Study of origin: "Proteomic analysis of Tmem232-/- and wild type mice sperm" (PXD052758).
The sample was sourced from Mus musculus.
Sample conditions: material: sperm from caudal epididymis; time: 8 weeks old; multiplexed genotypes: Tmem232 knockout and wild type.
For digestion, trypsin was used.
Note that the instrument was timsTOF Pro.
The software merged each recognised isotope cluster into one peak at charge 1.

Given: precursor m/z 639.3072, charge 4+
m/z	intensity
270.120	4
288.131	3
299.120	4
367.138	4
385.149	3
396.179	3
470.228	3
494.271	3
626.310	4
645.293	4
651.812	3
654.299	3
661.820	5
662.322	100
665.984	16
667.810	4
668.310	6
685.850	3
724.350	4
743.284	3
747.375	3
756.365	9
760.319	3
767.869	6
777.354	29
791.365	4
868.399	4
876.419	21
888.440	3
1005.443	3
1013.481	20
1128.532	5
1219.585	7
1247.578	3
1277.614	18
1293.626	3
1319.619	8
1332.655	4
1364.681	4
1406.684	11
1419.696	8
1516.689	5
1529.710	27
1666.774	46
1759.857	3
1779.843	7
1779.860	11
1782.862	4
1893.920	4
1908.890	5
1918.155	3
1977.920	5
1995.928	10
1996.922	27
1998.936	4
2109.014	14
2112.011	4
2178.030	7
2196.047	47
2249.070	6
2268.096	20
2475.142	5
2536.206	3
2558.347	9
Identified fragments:
ion	m/z
b3-18	270.120
b3	288.131
internal DKLH	494.271
y5-17	645.293
y5	662.322
y16(3+)	665.984
y19(3+)	756.365
y6-17	760.319
y6	777.354
y7	876.419
b9	888.440
y8	1013.481
precursor(2+)	1277.614
y12	1529.710
y13	1666.774
b16-18	1759.857
y14	1779.860
y15	1908.890
y16-18	1977.920
y16	1995.928
y17	2109.014
y18-18	2178.030
y18	2196.047
y19-18	2249.070
Sequence: GT(-18.01)FASLSELHC(+57.02)DKLHVDPENFR (about even, 55%) or GTFAS(-18.01)LSELHC(+57.02)DKLHVDPENFR (less likely, 20%) or GTFASLS(-18.01)ELHC(+57.02)DKLHVDPENFR (less likely, 5%) or something unlisted (less likely, 20%)
Same sequence; the site is what is uncertain.
Neutral mass: 2553.200 Da